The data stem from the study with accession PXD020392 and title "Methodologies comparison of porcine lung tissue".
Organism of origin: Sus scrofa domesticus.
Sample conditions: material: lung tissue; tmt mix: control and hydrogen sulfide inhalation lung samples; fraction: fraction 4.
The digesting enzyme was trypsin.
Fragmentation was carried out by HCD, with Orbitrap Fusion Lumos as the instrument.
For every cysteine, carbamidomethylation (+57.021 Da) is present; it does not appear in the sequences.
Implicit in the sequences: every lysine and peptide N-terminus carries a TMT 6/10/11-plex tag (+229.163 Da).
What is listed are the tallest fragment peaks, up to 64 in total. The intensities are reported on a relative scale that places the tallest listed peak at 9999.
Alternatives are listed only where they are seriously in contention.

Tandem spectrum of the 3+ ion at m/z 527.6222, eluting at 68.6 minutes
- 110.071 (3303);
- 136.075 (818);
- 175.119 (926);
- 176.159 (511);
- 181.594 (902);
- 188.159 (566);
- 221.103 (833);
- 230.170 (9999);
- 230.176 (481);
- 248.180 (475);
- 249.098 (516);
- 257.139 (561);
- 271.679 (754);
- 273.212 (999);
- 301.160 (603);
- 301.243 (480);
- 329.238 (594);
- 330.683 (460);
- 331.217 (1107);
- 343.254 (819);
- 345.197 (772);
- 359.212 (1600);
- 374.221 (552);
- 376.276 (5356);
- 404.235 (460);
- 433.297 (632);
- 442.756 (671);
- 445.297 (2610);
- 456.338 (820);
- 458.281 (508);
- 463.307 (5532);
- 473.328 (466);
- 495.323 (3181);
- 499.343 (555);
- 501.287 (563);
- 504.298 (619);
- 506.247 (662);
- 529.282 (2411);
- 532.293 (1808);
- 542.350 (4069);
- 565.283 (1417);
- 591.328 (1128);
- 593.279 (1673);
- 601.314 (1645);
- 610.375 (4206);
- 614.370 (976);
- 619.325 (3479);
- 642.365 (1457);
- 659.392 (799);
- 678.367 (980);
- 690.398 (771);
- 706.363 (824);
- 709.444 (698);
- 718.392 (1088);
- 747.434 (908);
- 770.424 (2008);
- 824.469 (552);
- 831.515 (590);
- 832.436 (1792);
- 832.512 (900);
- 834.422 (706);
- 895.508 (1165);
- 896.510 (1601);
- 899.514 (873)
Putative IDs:
- EM(ox)SIQHFSK 99%
Modified residues: oxidation on M2
Elemental formula: C64[13C]8H115N15[15N]2O20S
Monoisotopic mass: 1579.8434 Da
Precursor mass error: +0.9 ppm
Matched intensity: 52%
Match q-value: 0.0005
Ions assigned: 376.276: y1, 463.307: y2, 610.375: y3, 747.434: y4, 374.221: y4++, 359.212: b1, 506.247: b2, 593.279: b3, 706.363: b4, 834.422: b5, 445.297: y2-H2O, 529.282: b3-CH4SO, 642.365: b4-CH4SO, 770.424: b5-CH4SO, 331.217: a1, 565.283: a3, 678.367: a4, 110.071: imm. H, 230.170: cleaved tag